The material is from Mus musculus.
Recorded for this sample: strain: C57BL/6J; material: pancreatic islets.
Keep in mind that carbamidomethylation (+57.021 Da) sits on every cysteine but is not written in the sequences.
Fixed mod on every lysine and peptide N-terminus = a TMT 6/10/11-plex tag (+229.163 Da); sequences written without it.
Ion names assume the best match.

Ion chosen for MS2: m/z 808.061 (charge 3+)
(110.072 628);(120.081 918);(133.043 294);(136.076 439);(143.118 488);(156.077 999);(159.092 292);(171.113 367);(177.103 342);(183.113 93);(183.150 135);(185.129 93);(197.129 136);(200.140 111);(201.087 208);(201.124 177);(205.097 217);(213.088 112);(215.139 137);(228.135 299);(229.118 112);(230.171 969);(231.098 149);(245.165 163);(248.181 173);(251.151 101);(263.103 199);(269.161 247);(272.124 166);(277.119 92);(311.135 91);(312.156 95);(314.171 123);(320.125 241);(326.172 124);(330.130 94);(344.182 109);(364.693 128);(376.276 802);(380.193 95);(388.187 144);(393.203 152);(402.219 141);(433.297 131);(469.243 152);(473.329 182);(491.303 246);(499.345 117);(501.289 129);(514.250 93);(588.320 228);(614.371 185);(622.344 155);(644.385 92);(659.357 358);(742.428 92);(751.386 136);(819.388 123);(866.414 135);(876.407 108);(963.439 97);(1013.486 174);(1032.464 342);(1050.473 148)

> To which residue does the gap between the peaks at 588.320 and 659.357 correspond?
Taking the difference yields 71.037, in agreement with alanine (A), residue mass 71.037.

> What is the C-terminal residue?
Lysine [K].

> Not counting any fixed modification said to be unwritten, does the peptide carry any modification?
Yes. Present: deamidation on N2.

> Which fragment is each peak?
120.081: imm(F); 133.043: imm(C(cam)); 230.171: intact tag; 376.276: y1+; 402.219: b2+; 491.303: y2+; 501.289: b3+; 588.320: b4+; 622.344: y3+; 659.357: b5+; 751.386: y4+; 819.388: b6+; 866.414: y5+; 876.407: b7+; 963.439: b8+; 1013.486: y6+; 1032.464: b9-H2O+; 1050.473: b9+

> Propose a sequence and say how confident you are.
GN(deam)VSACGSSVFIFDEMDK
Assignment confidence: 99%

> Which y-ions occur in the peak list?
y1, y2, y3, y4, y5 and y6.

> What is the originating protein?
Torsin-1B (Tor1b, Q9ER41), residues 164 to 181.